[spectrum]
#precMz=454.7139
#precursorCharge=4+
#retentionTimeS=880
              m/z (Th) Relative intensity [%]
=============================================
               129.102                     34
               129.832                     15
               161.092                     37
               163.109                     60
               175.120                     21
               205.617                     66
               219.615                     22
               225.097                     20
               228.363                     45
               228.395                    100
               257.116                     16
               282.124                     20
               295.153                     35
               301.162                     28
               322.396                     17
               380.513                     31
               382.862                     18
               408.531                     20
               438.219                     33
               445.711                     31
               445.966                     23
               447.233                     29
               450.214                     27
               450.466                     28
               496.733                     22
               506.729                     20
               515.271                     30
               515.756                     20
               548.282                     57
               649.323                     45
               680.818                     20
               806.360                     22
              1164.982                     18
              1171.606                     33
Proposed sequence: RSGHSGSHHSHTTSQGR (90%)
Mods: none
Chemical formula: C70H110N32O26
Precursor mass error: -0.2 ppm
Backbone bonds with an ion: 7 of 16
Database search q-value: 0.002
Termini: one end was not made by the enzyme
Peak identities: 175.120 = y1; 219.615 = b4^2; 301.162 = b3; 438.219 = b4; 447.233 = y4; 450.214 = precursor-H2O^4; 450.466 = precursor-NH3^4; 496.733 = y9-H2O^2; 506.729 = b10-H2O^2; 548.282 = y5; 649.323 = y6; 680.818 = y13-H2O^2; 806.360 = b8

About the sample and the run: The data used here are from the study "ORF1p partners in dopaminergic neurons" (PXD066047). The study's record names Homo sapiens and Mus musculus. Enzyme used for proteolysis: trypsin. Instrument: Orbitrap Exploris 480; fragmentation: HCD.